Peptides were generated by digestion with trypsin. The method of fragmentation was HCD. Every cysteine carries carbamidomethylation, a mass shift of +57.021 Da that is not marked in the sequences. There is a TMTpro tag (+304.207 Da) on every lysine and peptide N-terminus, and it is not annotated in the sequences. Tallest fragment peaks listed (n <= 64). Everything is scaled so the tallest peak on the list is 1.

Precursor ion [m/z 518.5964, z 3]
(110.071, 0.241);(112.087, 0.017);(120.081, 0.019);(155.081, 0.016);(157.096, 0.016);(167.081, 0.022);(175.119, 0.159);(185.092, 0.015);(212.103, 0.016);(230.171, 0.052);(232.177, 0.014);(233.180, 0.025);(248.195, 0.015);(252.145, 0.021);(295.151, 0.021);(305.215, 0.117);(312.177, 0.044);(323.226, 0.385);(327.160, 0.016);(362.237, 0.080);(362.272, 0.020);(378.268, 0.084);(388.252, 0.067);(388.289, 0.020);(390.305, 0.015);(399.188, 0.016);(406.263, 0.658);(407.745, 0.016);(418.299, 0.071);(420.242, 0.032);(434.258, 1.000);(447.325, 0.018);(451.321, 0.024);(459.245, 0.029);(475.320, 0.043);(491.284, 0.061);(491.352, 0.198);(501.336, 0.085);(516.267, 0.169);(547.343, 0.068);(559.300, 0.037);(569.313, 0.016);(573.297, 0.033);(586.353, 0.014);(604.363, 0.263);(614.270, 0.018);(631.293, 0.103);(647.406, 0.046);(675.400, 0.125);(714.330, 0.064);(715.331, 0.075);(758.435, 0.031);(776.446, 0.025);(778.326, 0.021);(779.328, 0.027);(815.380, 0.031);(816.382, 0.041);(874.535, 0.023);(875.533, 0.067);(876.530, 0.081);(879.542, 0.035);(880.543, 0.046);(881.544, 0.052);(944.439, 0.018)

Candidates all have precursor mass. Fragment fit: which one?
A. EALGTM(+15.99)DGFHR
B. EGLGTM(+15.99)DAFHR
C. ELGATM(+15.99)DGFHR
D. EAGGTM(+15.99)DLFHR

The answer is C.

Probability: 99%
Peaks accounted for:
b1	434.26
a1	406.26
b3	604.36
H immonium	110.07
y4	516.27
y1	175.12
b4	675.40
cleaved tag	305.22
y5	631.29
b2	547.34
y6-CH4SO	714.33
a4	647.41
y2	312.18
y7-CH4SO	815.38
b5-H2O	758.44
y3	459.25
b5	776.45
y6	778.33
y2-NH3	295.15
F immonium	120.08
y5-NH3	614.27
R-NH3 immonium	112.09
b3-H2O	586.35